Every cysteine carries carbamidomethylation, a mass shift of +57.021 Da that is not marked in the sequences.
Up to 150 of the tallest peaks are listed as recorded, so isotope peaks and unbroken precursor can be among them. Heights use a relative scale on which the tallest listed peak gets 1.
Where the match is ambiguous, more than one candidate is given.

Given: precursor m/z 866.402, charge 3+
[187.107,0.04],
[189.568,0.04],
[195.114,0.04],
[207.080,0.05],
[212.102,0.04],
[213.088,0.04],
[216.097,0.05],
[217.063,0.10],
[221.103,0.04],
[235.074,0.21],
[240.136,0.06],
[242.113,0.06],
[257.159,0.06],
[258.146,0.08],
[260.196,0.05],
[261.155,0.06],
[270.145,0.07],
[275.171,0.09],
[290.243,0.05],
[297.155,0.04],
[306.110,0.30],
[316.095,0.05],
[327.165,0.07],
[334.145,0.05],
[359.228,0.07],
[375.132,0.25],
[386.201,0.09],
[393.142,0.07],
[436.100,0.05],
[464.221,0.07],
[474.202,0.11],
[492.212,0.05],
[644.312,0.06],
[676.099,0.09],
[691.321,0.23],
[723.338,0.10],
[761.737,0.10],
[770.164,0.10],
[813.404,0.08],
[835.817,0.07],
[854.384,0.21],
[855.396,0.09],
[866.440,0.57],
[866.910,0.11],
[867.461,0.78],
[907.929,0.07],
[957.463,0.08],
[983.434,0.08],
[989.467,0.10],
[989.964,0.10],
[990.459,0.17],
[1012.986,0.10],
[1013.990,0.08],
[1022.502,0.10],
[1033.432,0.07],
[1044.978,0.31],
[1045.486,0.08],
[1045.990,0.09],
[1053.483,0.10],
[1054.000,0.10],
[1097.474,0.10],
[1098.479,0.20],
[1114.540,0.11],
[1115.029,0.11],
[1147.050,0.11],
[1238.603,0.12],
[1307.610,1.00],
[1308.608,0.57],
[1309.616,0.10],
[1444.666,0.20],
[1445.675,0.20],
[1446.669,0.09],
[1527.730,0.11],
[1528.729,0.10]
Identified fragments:
  187.107 SV internal
  207.080 M[Oxidation]S-CO internal
  216.097 QS internal
  217.063 M[Oxidation]S-H2O internal
  235.074 M[Oxidation]S internal
  242.113 b3-CH4SO
  257.159 y2-H2O
  258.146 y2-NH3
  275.171 y2
  306.110 b3
  334.145 M[Oxidation]SV internal
  375.132 b4-H2O
  386.201 y3-H2O
  393.142 b4
  474.202 b5-H2O
  492.212 b5
  691.321 y6
  854.384 y7
  957.463 y17-CH4SO^2
  983.434 y8
  989.467 y17^2
  989.964 y17^2 M+1
  990.459 y17^2 M+2
  1044.978 y18-NH3^2
  1045.486 y18-NH3^2 M+1
  1045.990 y18-NH3^2 M+2
  1053.483 y18^2
  1097.474 y9
  1307.610 y11
  1308.608 y11 M+1
  1309.616 y11 M+2
  1444.666 y12
  1445.675 y12 M+1
  1446.669 y12 M+2
Ranking: {"SAM[Oxidation]SVQSSLVM[Oxidation]HPINEYGTEEQK": "95%"}
PTMs: oxidation on M3 and oxidation on M11
Formula: C108H173N29O41S2
Monoisotopic mass: 2596.1785 Da
Bond coverage: 11 of 22
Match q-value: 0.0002
Order taken from the database: S1-M3, S7-M11, P13-I14, G18-E21, Q22-K23

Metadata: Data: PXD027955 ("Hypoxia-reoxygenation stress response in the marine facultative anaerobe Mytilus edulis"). Organism: Mytilus edulis. Conditions of this sample: material: digestive gland mitochondria; extract: phosphoprotein enrichment; treatment: hypoxia-reoxygenation (10 min anoxia, 15 min reoxygenation). The sample was digested using trypsin. The instrument in this experiment was Q Exactive.